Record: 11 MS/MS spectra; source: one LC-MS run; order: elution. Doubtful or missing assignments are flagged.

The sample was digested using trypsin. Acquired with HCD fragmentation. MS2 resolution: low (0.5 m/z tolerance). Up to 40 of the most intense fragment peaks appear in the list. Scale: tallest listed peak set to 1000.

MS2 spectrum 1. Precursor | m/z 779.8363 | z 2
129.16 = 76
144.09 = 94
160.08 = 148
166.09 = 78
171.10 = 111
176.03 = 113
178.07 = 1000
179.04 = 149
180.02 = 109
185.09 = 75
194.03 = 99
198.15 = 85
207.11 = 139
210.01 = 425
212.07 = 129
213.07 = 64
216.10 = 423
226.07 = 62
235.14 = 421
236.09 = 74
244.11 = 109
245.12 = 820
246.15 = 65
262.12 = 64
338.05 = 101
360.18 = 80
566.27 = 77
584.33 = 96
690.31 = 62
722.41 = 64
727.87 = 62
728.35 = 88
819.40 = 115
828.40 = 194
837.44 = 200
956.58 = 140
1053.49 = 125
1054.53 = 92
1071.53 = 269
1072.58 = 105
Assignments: 216.10 is a2; 226.07 is b2-H2O; 244.11 is b2; 245.12 is y2; 360.18 is y3; 956.58 is b8; 1053.49 is b9-H2O; 1054.53 is b9-H2O M+1; 1071.53 is b9; 1072.58 is b9 M+1
Ranking:
  [Carbamidomethyl]-SVPHFSDEDKDPE (30%)
  anything else (70%)
Observed mass: 1557.658 Da

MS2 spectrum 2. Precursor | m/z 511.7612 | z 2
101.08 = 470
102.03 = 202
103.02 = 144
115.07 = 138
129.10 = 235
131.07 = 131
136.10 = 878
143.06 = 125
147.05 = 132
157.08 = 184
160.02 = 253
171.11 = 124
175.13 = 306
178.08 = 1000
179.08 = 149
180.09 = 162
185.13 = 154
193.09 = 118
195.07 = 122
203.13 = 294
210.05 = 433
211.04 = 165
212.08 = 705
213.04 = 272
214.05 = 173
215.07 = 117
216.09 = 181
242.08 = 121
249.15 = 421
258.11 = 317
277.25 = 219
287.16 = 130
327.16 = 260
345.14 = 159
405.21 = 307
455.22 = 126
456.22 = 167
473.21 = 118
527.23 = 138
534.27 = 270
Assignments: 185.13 is y2-H2O; 203.13 is y2; 249.15 is a2; 277.25 is b2; 405.21 is b3; 534.27 is b4
Ranking:
  YIQESQALA (55%)
  anything else (45%)
Observed mass: 1021.508 Da

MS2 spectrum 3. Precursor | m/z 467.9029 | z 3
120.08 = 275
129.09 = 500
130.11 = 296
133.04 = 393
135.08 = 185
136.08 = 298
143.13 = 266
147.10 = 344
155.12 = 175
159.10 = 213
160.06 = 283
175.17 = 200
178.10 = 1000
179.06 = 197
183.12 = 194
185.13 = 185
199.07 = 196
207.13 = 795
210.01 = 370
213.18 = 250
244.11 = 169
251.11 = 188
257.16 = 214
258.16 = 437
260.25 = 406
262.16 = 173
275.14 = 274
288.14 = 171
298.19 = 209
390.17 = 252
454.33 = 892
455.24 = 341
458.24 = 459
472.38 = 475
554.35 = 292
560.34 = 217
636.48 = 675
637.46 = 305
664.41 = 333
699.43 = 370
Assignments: 129.09 is y1-H2O; 147.10 is y1; 159.10 is Imm-W; 257.16 is y2-H2O; 275.14 is y2; 288.14 is a2; 298.19 is b2-H2O; 390.17 is y3; 472.38 is b3; 560.34 is y5
Ranking:
  EWRPIC[Carbamidomethyl]GIDQK (90%)
Formula: C61H96N18O18S; Observed mass: 1400.687 Da

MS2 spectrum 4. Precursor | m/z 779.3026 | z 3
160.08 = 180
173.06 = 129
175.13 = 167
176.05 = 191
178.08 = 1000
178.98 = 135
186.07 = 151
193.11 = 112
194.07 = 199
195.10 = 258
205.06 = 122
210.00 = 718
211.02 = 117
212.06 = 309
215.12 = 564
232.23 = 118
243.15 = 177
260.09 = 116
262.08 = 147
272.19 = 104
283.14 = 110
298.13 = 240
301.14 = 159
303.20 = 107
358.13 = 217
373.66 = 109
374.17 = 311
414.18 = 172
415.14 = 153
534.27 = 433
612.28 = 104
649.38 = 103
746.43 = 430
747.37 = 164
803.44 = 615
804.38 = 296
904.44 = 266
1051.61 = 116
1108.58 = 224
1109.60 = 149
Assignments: no assignments
Ranking: no peptide assigned
Observed mass: 2334.886 Da

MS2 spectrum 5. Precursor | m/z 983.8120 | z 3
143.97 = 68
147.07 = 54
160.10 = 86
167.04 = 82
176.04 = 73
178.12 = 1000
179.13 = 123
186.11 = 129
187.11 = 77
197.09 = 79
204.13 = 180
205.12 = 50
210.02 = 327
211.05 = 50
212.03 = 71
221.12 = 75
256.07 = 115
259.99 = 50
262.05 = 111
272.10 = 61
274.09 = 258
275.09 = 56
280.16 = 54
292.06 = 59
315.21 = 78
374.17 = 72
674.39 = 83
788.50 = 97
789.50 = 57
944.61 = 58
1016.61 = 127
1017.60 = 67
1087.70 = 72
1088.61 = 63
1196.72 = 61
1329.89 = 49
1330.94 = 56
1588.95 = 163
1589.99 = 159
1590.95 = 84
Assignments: 147.07 is y1; 256.07 is b3-H2O; 274.09 is b3; 1329.89 is y26-H2O^2
Ranking:
  ADSEPLELGGPGAGPEQEEQSAGQKRPSK (60%)
  anything else (40%)
Observed mass: 2948.414 Da

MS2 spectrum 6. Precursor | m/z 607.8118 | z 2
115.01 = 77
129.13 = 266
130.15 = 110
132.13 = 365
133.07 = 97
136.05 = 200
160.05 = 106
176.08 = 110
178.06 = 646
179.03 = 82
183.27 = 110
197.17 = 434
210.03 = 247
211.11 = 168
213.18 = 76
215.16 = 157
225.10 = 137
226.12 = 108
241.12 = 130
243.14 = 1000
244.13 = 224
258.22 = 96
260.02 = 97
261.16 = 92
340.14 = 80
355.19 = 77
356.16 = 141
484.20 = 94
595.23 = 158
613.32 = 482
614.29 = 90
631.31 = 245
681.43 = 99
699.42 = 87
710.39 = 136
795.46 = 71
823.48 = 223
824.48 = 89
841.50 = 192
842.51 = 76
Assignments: 115.01 is y1-NH3; 132.13 is y1; 241.12 is b2-H2O; 243.14 is y2-H2O; 356.16 is b3-H2O or y3-H2O; 484.20 is b4-H2O; 613.32 is b5-H2O; 631.31 is b5; 710.39 is b6-H2O; 823.48 is b7-H2O or y7-H2O; 841.50 is y7 or b7
Ranking:
  EEDKEPIIEL (45%)
  EEDKEPLIEL (45%)
The sequence fits with Ile and with Leu.
Observed mass: 1213.609 Da

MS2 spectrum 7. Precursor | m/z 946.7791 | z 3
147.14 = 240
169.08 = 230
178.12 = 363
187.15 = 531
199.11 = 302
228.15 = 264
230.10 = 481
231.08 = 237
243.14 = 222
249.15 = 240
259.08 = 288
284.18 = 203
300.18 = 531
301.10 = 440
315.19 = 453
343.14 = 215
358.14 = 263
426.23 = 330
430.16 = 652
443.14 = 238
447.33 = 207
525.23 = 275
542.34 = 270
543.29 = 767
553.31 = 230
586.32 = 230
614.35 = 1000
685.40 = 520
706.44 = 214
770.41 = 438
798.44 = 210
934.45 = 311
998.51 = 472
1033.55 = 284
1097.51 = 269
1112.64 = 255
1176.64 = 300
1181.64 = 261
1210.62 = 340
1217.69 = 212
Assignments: 147.14 is y1; 169.08 is b2-H2O; 187.15 is b2; 300.18 is b3; 447.33 is b4; 542.34 is b5-H2O; 798.44 is y22^3; 1112.64 is b10-NH3; 1176.64 is y11; 1181.64 is b21^2
Ranking:
  EGLFLQDNIVAEFSVDENGHM[Oxidation]SATAK (60%)
  anything else (40%)
Observed mass: 2837.315 Da

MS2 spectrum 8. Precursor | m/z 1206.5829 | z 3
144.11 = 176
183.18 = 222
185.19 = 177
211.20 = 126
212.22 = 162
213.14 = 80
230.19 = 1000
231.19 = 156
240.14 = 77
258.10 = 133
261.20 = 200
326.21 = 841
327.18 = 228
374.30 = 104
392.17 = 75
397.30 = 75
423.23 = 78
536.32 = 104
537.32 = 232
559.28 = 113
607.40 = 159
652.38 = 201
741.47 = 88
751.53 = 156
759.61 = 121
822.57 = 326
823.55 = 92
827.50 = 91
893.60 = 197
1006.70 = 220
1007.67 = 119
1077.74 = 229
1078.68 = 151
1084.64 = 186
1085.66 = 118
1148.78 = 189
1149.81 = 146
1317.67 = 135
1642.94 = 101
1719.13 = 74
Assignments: 230.19 is a2; 240.14 is b2-H2O; 261.20 is y2; 374.30 is y3; 397.30 is b7^2; 537.32 is y4; 652.38 is y5; 751.53 is y6; 822.57 is y7; 823.55 is y7 M+1; 893.60 is y8; 1006.70 is y9; 1007.67 is y9 M+1; 1077.74 is y10; 1078.68 is y10 M+1; 1084.64 is b10; 1085.66 is b10 M+1; 1148.78 is y11; 1149.81 is y11 M+1; 1719.13 is y16
Ranking:
  [Carbamidomethyl]-SIPLDPIAGYKEPAC[Carbamidomethyl]DDPDTEQAALAAVDYINK (35%)
  anything else (65%)
Observed mass: 3616.727 Da

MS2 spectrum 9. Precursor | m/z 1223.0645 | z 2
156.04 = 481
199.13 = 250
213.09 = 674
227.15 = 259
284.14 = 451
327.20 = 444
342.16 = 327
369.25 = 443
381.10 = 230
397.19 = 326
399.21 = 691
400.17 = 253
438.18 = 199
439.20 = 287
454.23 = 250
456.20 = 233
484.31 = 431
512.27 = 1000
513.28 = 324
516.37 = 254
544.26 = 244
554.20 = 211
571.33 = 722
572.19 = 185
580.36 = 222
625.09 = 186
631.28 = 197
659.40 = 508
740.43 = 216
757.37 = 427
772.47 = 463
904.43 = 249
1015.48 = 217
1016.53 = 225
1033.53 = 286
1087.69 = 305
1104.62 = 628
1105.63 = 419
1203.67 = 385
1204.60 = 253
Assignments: 156.04 is y1; 213.09 is y2 or b2; 327.20 is y3; 342.16 is b3; 381.10 is b4-H2O; 399.21 is b4; 400.17 is b4 M+1; 438.18 is y4-H2O; 439.20 is y4-NH3; 456.20 is y4; 484.31 is a5; 512.27 is b5; 513.28 is b5 M+1; 554.20 is y5-NH3; 571.33 is y5; 572.19 is y5 M+1; 631.28 is a6; 659.40 is b6; 740.43 is y7-NH3; 757.37 is y7; 772.47 is b7; 904.43 is y8; 1015.48 is b9; 1016.53 is y9-NH3; 1033.53 is y9; 1104.62 is y10; 1105.63 is y10 M+1; 1203.67 is y11; 1204.60 is y11 M+1
Ranking:
  DPEGLFLQDNIVAEFSVDENGH (99%)
Formula: C107H157N27O39; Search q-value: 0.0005; Observed mass: 2444.114 Da

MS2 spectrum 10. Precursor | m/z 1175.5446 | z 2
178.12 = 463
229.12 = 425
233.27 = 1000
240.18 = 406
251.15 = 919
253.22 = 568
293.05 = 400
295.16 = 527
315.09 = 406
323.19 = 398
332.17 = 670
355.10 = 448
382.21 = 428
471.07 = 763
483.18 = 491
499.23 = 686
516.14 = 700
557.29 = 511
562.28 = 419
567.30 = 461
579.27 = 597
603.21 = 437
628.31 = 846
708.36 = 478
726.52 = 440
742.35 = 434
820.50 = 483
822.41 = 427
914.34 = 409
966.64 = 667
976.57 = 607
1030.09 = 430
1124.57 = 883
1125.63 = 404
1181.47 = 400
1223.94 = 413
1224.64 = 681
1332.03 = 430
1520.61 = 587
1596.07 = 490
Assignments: 240.18 is b2-H2O; 355.10 is b3; 483.18 is b5; 966.64 is y7; 1124.57 is y9; 1125.63 is y9 M+1
Ranking:
  EQPAGC[Carbamidomethyl]LENQVSAFLEEIC[Carbamidomethyl]R (65%)
  anything else (35%)
Observed mass: 2349.075 Da

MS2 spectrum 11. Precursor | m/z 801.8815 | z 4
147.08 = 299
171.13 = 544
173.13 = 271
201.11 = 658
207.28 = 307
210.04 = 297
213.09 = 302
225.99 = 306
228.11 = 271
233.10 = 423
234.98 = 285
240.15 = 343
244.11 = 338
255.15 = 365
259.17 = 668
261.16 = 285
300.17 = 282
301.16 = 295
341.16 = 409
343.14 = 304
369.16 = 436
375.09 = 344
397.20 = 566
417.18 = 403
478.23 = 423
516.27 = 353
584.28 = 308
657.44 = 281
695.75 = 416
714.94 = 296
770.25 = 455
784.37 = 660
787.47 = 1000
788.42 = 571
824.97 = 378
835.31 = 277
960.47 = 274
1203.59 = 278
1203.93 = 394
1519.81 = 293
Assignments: 147.08 is y1; 259.17 is b4; 397.20 is y3; 714.94 is y13^2
Ranking:
  GGGSGGGAGGAGGGVTEEQEGFADGFVKALDDLHK (25%)
  anything else (75%)
Observed mass: 3203.497 Da